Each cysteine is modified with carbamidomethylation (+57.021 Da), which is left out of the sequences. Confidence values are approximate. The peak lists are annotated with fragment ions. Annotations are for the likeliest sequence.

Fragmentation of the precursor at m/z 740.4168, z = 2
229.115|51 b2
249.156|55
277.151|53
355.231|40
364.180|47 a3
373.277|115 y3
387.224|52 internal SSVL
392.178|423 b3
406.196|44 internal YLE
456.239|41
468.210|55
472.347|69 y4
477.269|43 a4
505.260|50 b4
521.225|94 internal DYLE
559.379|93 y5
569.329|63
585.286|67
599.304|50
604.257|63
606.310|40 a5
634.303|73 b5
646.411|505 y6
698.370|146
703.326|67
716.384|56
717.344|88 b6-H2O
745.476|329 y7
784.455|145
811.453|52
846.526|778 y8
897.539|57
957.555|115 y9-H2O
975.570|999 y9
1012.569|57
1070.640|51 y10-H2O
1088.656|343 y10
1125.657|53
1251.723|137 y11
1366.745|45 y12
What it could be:
1. IDYLETVSSVLLK, probability 0.99
Calculated monoisotopic mass: 1478.8232 Da | Precursor mass error: -2.8 ppm | Intensity explained: 80% | Backbone bonds with an ion: 10 of 12 | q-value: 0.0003 | Protein match: Dynein axonemal heavy chain 17 (Dnah17, Q69Z23) | Residues: 6-18 | Protein's organism: Mus musculus | Measured neutral mass: 1478.819 Da | Order not shown by the fragments: L11-K13

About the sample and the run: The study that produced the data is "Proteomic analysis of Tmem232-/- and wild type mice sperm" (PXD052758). Sample: Mus musculus. Digestion of the proteins employed trypsin. Measured on timsTOF Pro. Note that fragments of known charge are reported as if singly charged.